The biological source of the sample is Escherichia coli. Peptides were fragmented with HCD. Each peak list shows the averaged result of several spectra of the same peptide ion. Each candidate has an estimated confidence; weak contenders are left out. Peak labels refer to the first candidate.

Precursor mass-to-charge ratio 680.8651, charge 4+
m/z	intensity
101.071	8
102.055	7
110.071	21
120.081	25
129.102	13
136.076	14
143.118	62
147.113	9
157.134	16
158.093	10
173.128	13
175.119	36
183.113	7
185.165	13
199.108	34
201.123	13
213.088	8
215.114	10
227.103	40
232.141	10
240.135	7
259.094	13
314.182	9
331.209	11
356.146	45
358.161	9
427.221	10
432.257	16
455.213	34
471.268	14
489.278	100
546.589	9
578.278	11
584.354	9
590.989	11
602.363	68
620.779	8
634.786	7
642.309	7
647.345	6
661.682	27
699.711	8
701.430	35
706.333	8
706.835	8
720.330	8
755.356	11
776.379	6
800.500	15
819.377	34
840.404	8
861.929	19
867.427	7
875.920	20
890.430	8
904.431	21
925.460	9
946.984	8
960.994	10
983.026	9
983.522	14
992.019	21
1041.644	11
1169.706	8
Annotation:
489.278	y5
602.363	y6
143.118	a2
356.146	int PEE
227.103	int PE
175.119	y1
701.430	y7
455.213	int PEEV
199.108	int PE-CO
661.682	y19^3
110.071	H immonium
992.019	y19^2
904.431	b17^2
875.920	b16^2
432.257	y4
800.500	y8
983.522	y19-NH3^2
471.268	y5-H2O
259.094	int EE
173.128	int TV-CO
201.123	int TV
590.989	y17^3
1041.644	y11
331.209	y3
215.114	y2-NH3
232.141	y2
158.093	y1-NH3
983.026	y19-H2O^2
358.161	int EEV
314.182	y3-NH3
584.354	y6-H2O
213.088	int PD
840.404	b15^2
101.071	Q immonium
1169.706	y12
183.113	int TV-H2O
102.055	E immonium
776.379	b14^2
Suggested sequence: GLPEEVIPDLAEHLQAGIVVLGTVGR and a potassium ion in place of a proton (+37.956 Da), position not fixed by the fragments (99%)